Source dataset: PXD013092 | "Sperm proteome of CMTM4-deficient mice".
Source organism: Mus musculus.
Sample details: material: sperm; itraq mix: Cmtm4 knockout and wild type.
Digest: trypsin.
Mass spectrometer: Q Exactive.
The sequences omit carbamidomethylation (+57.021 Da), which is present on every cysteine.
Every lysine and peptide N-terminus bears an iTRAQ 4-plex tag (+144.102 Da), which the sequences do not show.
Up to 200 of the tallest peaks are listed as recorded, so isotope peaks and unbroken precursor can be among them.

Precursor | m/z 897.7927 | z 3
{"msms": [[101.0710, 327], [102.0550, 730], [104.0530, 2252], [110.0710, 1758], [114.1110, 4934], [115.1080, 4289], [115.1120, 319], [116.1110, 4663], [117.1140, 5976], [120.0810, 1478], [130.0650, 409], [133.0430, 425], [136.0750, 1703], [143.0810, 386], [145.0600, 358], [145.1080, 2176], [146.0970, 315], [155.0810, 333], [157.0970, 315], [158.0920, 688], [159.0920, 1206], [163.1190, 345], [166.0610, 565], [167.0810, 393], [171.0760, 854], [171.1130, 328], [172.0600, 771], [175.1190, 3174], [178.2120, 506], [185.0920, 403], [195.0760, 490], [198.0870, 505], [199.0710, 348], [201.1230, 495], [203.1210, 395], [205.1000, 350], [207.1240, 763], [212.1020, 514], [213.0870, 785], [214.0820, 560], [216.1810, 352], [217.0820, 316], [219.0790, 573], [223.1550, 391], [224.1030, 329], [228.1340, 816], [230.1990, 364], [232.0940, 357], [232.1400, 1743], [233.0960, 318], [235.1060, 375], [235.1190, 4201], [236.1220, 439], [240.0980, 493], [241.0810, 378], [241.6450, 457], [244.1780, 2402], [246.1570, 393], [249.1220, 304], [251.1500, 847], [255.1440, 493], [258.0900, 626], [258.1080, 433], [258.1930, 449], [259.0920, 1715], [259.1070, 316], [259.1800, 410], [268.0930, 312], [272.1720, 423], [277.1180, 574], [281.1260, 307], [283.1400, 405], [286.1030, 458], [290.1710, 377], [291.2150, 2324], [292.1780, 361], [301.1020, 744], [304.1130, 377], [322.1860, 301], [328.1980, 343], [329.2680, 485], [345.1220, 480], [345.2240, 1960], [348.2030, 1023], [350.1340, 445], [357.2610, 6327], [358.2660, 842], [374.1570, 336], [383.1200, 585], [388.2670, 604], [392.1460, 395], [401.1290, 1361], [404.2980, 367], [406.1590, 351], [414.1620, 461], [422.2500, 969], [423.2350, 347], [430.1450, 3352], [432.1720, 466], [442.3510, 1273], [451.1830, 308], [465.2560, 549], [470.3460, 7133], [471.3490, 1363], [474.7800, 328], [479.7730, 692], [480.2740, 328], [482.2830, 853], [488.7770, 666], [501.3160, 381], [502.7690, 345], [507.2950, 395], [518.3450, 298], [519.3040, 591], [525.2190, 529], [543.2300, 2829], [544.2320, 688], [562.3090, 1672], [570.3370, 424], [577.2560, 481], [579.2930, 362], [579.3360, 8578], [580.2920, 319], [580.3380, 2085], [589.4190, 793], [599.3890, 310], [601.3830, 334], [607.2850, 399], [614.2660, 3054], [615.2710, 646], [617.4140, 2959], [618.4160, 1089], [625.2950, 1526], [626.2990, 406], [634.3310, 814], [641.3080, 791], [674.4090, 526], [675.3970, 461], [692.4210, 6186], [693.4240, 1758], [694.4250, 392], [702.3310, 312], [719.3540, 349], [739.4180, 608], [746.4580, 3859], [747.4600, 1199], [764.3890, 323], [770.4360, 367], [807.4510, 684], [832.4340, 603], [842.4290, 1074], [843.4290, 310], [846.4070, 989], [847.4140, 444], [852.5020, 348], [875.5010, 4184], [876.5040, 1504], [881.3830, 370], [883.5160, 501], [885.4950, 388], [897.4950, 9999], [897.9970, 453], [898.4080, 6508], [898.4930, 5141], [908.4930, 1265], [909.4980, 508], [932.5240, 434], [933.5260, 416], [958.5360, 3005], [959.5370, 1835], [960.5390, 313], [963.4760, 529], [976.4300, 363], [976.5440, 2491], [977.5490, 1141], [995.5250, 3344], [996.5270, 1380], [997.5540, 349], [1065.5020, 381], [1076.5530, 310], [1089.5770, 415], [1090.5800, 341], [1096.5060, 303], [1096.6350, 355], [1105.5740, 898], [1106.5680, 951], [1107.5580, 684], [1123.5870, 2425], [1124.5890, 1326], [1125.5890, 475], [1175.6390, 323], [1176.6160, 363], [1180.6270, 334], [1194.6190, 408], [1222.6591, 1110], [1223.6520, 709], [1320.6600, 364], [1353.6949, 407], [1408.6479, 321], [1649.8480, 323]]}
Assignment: VIIFEETMSGSMVQSTDIPHLGR (99%)
PTMs: only the fixed ones | Error: +1.2 ppm | Explained intensity: 62% | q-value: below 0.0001 | From protein: Beta-galactosidase-1-like protein 2 (Glb1l2, Q3UPY5) | Location: 609-631 | Organism: Mus musculus | Neutral mass: 2690.356 Da
Annotated peaks:
175.1190 → y1
232.1400 → y2
345.2240 → y3
482.2830 → y4
241.6450 → y4^2+
579.3360 → y5
290.1710 → y5^2+
692.4210 → y6
807.4510 → y7
908.4930 → y8
995.5250 → y9
1123.5870 → y10
1222.6591 → y11
1353.6949 → y12
244.1780 → b1
357.2610 → b2
470.3460 → b3
617.4140 → b4
746.4580 → b5
875.5010 → b6
976.5440 → b7
1194.6190 → b9
158.0920 → y1-17
328.1980 → y3-17
465.2560 → y4-17
562.3090 → y5-17
675.3970 → y6-17
1105.5740 → y10-18
1106.5680 → y10-17
958.5360 → b7-18
1089.5770 → b8-18
1176.6160 → b9-18
1320.6600 → b11-18
216.1810 → a1
329.2680 → a2
442.3510 → a3
589.4190 → a4
145.0600 → internal SG
171.1130 → internal LG
199.0710 → internal TD-18
205.1000 → internal TM-28
207.1240 → internal PH-28
214.0820 → internal SGS-18
217.0820 → internal TD
219.0790 → internal MS
223.1550 → internal HL-28
228.1340 → internal VQ
232.0940 → internal SGS
233.0960 → internal TM
235.1190 → internal PH
241.0810 → internal EE-18
249.1220 → internal FE-28
251.1500 → internal HL
259.0920 → internal EE
259.1070 → internal FE-18
277.1180 → internal FE
286.1030 → internal STD-18
304.1130 → internal STD
348.2030 → internal IPH
406.1590 → internal FEE
432.1720 → internal QSTD
101.0710 → imm Q
102.0550 → imm E
104.0530 → imm M
110.0710 → imm H
120.0810 → imm F
145.1080 → whole tag
114.1110 → reporter ion
115.1080 → reporter ion
115.1120 → reporter ion
116.1110 → reporter ion
117.1140 → reporter ion
236.1220 → internal PH isotope
358.2660 → b2 isotope
471.3490 → b3 isotope
580.3380 → y5 isotope
618.4160 → b4 isotope
693.4240 → y6 isotope
694.4250 → y6 2nd isotope
747.4600 → b5 isotope
876.5040 → b6 isotope
909.4980 → y8 isotope
959.5370 → b7-18 isotope
960.5390 → b7-18 2nd isotope
977.5490 → b7 isotope
996.5270 → y9 isotope
1090.5800 → b8-18 isotope
1124.5890 → y10 isotope
1125.5890 → y10 2nd isotope
1223.6520 → y11 isotope